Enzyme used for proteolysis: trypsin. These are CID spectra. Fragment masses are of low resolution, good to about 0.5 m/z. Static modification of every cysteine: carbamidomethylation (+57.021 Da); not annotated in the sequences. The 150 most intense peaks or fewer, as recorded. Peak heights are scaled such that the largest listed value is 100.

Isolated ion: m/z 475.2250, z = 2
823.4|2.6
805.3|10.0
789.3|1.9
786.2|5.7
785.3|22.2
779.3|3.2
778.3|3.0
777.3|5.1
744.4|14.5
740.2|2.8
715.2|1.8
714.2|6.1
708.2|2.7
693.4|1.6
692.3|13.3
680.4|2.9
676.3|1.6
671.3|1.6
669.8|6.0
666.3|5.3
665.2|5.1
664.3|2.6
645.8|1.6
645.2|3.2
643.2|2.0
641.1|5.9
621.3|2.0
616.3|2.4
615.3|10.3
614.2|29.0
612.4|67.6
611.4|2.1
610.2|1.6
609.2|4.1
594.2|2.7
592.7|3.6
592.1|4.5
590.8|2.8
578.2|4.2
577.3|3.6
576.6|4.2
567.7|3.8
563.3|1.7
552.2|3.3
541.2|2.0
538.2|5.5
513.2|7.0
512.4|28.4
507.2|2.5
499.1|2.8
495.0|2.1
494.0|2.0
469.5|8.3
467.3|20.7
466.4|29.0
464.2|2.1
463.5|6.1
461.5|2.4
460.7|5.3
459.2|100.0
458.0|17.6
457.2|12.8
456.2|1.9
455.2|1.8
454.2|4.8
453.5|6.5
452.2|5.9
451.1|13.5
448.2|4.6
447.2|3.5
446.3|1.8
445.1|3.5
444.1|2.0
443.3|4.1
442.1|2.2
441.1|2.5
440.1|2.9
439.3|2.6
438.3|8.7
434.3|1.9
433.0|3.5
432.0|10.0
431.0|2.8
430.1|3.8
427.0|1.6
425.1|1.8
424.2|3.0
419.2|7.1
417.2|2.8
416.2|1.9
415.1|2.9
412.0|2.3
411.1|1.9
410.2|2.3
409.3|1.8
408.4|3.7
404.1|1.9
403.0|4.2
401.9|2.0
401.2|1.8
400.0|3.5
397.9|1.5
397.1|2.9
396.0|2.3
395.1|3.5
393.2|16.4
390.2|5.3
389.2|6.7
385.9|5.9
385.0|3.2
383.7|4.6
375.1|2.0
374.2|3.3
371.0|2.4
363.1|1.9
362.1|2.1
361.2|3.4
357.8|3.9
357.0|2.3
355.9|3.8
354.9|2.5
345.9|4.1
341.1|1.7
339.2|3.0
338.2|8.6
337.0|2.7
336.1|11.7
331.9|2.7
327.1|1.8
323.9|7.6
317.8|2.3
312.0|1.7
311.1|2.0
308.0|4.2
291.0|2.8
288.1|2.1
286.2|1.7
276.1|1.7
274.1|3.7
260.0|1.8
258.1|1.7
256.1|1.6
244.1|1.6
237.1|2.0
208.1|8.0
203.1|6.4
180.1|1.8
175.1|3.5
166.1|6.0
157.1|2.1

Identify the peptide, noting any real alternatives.
DGYYLYR
Reliability: secure
Other candidates: none found

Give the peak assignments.
175.1 -> y1, 336.1 -> b3, 338.2 -> y2, 451.1 -> y3, 466.4 -> p-H2O^2+, 499.1 -> b4, 612.4 -> b5, 614.2 -> y4, 615.3 -> y4 13C